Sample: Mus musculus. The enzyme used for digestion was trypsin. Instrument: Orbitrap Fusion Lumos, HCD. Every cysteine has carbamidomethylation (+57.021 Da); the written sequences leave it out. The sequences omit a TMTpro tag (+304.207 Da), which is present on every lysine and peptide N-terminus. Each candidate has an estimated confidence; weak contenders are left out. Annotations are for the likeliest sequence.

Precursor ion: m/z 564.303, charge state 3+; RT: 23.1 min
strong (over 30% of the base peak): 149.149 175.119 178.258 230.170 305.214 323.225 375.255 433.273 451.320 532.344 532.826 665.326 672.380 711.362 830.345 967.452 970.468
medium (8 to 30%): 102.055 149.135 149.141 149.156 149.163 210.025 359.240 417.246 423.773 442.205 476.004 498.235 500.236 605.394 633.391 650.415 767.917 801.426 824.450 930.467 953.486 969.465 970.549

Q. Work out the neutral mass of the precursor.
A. First m/z − 1.00728, then × 3: 1689.887 Da.

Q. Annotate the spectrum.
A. {"102.06": "Imm-E", "175.12": "y1", "305.21": "whole tag", "359.24": "y3", "433.27": "b1", "532.34": "b2", "605.39": "a3", "633.39": "b3", "672.38": "y6", "801.43": "y7", "930.47": "y8"}

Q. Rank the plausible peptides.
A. QVTQEEGQQLAR
ID confidence: 0.90
Also possible: none found

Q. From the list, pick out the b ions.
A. b1, b2 and b3.

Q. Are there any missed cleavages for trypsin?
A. No, none.

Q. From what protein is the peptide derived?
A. Ras-related protein R-Ras2 (Rras2, P62071), residues 136 to 147.

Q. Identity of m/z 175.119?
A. The signal at m/z 175.119 corresponds to y1, namely the last residue (R), charge 1+.